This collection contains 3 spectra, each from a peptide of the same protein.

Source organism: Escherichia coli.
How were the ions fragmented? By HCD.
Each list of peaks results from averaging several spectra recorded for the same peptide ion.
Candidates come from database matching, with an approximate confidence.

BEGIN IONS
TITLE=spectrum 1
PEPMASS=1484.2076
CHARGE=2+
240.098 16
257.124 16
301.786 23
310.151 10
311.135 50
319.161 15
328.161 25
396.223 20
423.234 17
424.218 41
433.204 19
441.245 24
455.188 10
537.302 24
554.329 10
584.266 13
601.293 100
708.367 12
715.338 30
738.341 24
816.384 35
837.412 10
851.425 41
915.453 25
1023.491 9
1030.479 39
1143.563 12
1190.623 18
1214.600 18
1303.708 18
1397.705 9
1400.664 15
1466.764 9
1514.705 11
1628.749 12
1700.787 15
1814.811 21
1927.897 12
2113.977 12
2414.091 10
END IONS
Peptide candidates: {"QQALINGEWLDANNGEAIDVTNPANGDK": 0.99}
Identified fragments: 240.10 -> b2-NH3 | 257.12 -> b2 | 310.15 -> b3-H2O | 311.14 -> b3-NH3 | 319.16 -> y3 | 328.16 -> b3 | 423.23 -> b4-H2O | 424.22 -> b4-NH3 | 433.20 -> y4 | 441.25 -> b4 | 455.19 -> int. PANGD | 537.30 -> b5-NH3 | 554.33 -> b5 | 584.27 -> y6-NH3 | 601.29 -> y6 | 708.37 -> b7-NH3 | 715.34 -> y7 | 816.38 -> y8 | 837.41 -> b8-NH3 | 915.45 -> y9 | 1023.49 -> b9-NH3 | 1030.48 -> y10 | 1143.56 -> y11 | 1214.60 -> y12 | 1400.66 -> y14 | 1514.71 -> y15 | 1628.75 -> y16 | 1814.81 -> y18 | 1927.90 -> y19 | 2113.98 -> y20 | 2414.09 -> y23

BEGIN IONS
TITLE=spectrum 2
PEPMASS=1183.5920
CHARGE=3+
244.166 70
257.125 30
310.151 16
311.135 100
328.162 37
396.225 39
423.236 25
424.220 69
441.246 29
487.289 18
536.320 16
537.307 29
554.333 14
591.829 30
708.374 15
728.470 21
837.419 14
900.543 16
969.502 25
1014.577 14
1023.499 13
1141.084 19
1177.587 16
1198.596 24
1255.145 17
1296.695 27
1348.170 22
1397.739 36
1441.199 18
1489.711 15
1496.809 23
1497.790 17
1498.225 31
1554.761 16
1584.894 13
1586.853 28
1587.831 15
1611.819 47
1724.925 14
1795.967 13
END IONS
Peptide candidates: {"QQALINGEWLDANNGEAIDVTNPANGDKLGSVPK": 0.99}
Identified fragments: 244.17 -> y2 | 257.13 -> b2 | 310.15 -> b3-H2O | 311.14 -> b3-NH3 | 328.16 -> b3 | 423.24 -> b4-H2O | 424.22 -> b4-NH3 | 441.25 -> b4 | 487.29 -> y5 | 536.32 -> b5-H2O | 537.31 -> b5-NH3 | 554.33 -> b5 | 591.83 -> y12²⁺ | 708.37 -> b7-NH3 | 728.47 -> y7 | 837.42 -> b8-NH3 | 1023.50 -> b9-NH3 | 1141.08 -> y23²⁺ | 1177.59 -> p-H2O³⁺ | 1198.60 -> y24²⁺ | 1255.15 -> y25²⁺ | 1296.70 -> y13 | 1348.17 -> y26²⁺ | 1397.74 -> y14 | 1441.20 -> y28²⁺ | 1489.71 -> y29-NH3²⁺ | 1496.81 -> y15 | 1497.79 -> y15 iso1 | 1498.23 -> y29²⁺ | 1554.76 -> y30²⁺ | 1611.82 -> y16 | 1724.93 -> y17 | 1795.97 -> y18

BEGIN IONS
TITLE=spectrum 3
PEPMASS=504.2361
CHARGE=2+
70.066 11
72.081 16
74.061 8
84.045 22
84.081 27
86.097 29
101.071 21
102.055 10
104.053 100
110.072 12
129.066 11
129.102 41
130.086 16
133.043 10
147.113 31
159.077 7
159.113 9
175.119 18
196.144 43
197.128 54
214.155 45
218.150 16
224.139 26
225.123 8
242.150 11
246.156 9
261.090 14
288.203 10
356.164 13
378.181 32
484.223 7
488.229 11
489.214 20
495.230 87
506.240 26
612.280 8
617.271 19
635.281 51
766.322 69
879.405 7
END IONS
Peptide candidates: {"QLMEQC[+57.0215]AK": 0.99}
Identified fragments: 84.05 -> immonium E-H2O | 84.08 -> immonium K-NH3 | 86.10 -> immonium L/I | 101.07 -> a1 | 102.06 -> immonium E | 104.05 -> immonium M | 129.10 -> y1-H2O | 130.09 -> y1-NH3 | 133.04 -> immonium C(cam) | 147.11 -> y1 | 214.16 -> a2 | 218.15 -> y2 | 224.14 -> b2-H2O | 225.12 -> b2-NH3 | 242.15 -> b2 | 261.09 -> int. ME | 356.16 -> b3-NH3 | 378.18 -> y3 | 484.22 -> b4-H2O | 488.23 -> y4-H2O | 489.21 -> y4-NH3 | 495.23 -> p-H2O²⁺ | 506.24 -> y4 | 612.28 -> b5-H2O | 617.27 -> y5-H2O | 635.28 -> y5 | 766.32 -> y6 | 879.41 -> y7

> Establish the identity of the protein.
Succinate-semialdehyde dehydrogenase [NADP(+)] GabD (gabD, P25526).

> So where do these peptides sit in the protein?
QQALINGEWLDANNGEAIDVTNPANGDK (11-38), QQALINGEWLDANNGEAIDVTNPANGDKLGSVPK (11-44), QLMEQCAK (240-247).

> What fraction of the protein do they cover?
Residue count: 42 covered of 482 total (9%).